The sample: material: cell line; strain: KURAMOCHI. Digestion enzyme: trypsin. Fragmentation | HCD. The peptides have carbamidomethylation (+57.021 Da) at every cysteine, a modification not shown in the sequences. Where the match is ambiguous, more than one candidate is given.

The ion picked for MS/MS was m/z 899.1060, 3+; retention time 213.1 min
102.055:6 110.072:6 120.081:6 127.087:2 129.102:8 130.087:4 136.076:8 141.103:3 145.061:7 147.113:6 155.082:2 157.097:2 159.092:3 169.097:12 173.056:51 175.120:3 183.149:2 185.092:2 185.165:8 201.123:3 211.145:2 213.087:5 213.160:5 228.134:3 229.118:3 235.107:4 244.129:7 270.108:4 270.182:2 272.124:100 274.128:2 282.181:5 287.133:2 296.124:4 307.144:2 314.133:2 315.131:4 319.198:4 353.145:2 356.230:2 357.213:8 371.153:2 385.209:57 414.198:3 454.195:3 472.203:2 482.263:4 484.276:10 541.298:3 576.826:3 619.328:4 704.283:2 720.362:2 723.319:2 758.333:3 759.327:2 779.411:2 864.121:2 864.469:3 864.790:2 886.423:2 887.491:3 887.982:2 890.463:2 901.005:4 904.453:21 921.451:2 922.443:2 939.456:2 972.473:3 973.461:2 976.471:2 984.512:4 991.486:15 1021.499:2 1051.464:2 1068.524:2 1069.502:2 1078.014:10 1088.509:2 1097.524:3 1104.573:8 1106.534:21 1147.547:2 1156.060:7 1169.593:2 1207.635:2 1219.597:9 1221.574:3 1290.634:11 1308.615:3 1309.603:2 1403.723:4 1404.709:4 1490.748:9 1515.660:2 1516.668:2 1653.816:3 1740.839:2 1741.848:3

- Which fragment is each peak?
  Imm-E = 102.055, Imm-H = 110.072, int. GP-CO = 127.087, y1-H2O = 129.102, y1-NH3 = 130.087, Imm-Y = 136.076, a1 = 145.061, y1 = 147.113, int. GP = 155.082, int. VG = 157.097, b1 = 173.056, int. SP = 185.092, int. VI-CO = 185.165, y2-NH3 = 201.123, int. PD = 213.087, int. VI = 213.160, int. DL = 229.118, a2 = 244.129, int. GPD = 270.108, int. IVG = 270.182, b2 = 272.124, int. PDT-H2O = 296.124, int. PDT = 314.133, y3 = 319.198, a3 = 357.213, b3 = 385.209, y4 = 482.263, b4 = 484.276, b5 = 541.298, y6 = 720.362, y8 = 904.453, y17²⁺ = 921.451, y9 = 991.486, y20-NH3²⁺ = 1069.502, y20²⁺ = 1078.014, y21-H2O²⁺ = 1097.524, y10 = 1104.573, y21²⁺ = 1106.534, y22-NH3²⁺ = 1147.547, y22²⁺ = 1156.060, y11 = 1219.597, y12 = 1290.634, y13 = 1403.723, y14 = 1490.748, y15 = 1653.816, y16 = 1740.839, y16 M+1 = 1741.848

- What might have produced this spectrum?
  [+43.0058]-EVIVGPDTTSYSLADLSPSTHYTAK - 0.90

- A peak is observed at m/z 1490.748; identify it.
  The identity of the m/z 1490.748 peak is y14: the last 14 residues (SLADLSPSTHYTAK), charge 1+.

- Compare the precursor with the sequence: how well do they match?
  The deviation from the calculated m/z of 899.1081 is -2.3 ppm.